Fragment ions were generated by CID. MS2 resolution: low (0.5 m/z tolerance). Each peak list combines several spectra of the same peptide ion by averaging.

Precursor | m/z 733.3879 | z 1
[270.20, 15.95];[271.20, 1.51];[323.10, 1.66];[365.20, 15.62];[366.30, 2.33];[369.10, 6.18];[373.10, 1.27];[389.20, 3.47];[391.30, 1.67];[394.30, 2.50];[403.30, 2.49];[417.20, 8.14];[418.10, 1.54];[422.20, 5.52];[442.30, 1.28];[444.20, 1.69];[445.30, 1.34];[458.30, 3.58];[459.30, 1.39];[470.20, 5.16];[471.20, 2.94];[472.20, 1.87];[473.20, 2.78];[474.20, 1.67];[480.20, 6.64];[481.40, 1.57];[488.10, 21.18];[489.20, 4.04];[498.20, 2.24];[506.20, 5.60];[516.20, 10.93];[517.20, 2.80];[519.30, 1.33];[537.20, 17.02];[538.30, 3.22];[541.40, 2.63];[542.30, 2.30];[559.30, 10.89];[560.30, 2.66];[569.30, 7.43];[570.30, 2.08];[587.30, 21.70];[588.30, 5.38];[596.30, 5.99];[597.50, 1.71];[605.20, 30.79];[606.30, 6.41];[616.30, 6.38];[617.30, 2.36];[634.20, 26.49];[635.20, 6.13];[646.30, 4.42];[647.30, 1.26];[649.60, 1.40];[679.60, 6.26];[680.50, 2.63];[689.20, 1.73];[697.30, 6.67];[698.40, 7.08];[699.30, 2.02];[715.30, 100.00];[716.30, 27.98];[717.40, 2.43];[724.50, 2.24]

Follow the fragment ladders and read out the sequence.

Precursor record: m/z 733.3879 | charge 1+ | neutral mass 732.381 Da.

y series, C-terminal residue first, counted from water plus a proton (19.018):
y? 365.20: +346.18 = a gap that this step does not resolve
y? 537.20: +172.00 = a gap that could be A + T, or D + G
y? 634.20: +97.00 = P
Delta (MH+ - last y): 99.19 = V

The b ions, taken from the N-terminus, build up from a proton (1.007):
b? 516.20: +515.19 = a gap that this step does not resolve
b? 587.30: +71.10 = A
From the final b ion to the whole peptide (MH+ minus water): 128.08 = K/Q

Between the cleavages of b 516.20 and y 365.20, by the precursor mass: 147.00 = F

What the steps support is VP(172.00 Da)FA(K/Q); they leave the rest open.

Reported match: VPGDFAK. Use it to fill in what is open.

GD weighs 172.048, for the gap of 172.00.
Whole peptide: calculated 732.381 Da, measured 732.381.

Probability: 99%
Fragment ions:
mz,ion
365.20,y3
366.30,y3 iso1
516.20,b5
517.20,b5 iso1
537.20,y5
538.30,y5 iso1
559.30,a6
587.30,b6
588.30,b6 iso1
634.20,y6
635.20,y6 iso1
715.30,precursor-H2O